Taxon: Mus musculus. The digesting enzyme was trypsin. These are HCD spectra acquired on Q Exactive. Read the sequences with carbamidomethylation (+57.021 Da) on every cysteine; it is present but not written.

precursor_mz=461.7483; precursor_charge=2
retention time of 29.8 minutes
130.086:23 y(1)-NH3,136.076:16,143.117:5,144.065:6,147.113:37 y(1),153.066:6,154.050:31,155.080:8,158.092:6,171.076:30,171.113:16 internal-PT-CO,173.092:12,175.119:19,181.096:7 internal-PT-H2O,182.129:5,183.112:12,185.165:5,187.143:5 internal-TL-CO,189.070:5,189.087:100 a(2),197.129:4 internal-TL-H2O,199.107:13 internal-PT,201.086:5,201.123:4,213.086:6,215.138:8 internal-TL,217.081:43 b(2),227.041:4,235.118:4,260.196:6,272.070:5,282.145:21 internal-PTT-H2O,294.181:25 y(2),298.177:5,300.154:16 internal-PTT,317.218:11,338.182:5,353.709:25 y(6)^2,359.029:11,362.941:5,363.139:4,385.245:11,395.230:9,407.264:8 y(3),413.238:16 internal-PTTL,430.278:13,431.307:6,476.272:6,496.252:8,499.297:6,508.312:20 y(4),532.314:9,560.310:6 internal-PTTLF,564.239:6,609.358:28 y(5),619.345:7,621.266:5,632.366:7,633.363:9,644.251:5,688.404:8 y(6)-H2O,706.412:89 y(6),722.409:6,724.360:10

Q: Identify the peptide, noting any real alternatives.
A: SEPTTLFK (99%)

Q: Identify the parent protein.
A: C-C motif chemokine 2 (Ccl2, P10148), residues 97 to 104.